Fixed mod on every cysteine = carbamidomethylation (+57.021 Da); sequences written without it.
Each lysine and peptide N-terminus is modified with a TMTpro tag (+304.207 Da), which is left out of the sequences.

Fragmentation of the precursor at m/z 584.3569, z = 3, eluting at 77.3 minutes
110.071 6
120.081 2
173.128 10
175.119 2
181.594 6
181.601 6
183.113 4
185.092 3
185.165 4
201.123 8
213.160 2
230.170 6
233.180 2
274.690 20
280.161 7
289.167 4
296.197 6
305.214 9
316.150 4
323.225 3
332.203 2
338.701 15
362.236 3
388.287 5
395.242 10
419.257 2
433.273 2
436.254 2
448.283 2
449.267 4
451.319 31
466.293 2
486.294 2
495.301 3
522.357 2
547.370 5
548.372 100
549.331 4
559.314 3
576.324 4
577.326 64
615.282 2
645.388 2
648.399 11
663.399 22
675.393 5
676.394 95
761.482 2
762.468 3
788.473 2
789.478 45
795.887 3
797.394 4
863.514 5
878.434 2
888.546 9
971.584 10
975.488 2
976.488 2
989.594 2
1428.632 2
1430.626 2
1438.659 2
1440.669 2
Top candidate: GSQVLVTVDPK
Conf.: high
Mods: only the fixed ones
Chemical formula: C66[13C]14H137N15[15N]4O23
Theoretical neutral mass: 1750.0486 Da
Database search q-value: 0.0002
Measured neutral mass: 1750.049 Da
Residues whose order the peaks leave open: none
Labelled peaks: internal-VT-CO = 173.128, internal-VT-H2O = 183.113, internal-VL-CO = 185.165, internal-VT = 201.123, internal-VL = 213.160, y2^2 = 274.690, whole tag = 305.214, internal-TVD = 316.150, y3^2 = 332.203, b1 = 362.236, b2 = 449.267, y1 = 451.319, y2 = 548.372, a3 = 549.331, b3-H2O = 559.314, b3 = 577.326, y3-H2O = 645.388, a4 = 648.399, y3 = 663.399, b4 = 676.394, a5 = 761.482, y4 = 762.468, b5 = 789.478, y5 = 863.514, b6 = 888.546, b7-H2O = 971.584, b7 = 989.594

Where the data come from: Taxonomy: Mus musculus. Experimental condition: material: liver; mixed channels: liver from 8 mouse strains (129S1/SvImJ, A/J, C57BL/6J, CAST/EiJ, NOD/ShiLtJ, NZO/HlLtJ, PWK/PhJ, WSB/EiJ). enzyme=trypsin. The spectra come from Orbitrap Eclipse, and fragmentation was by HCD.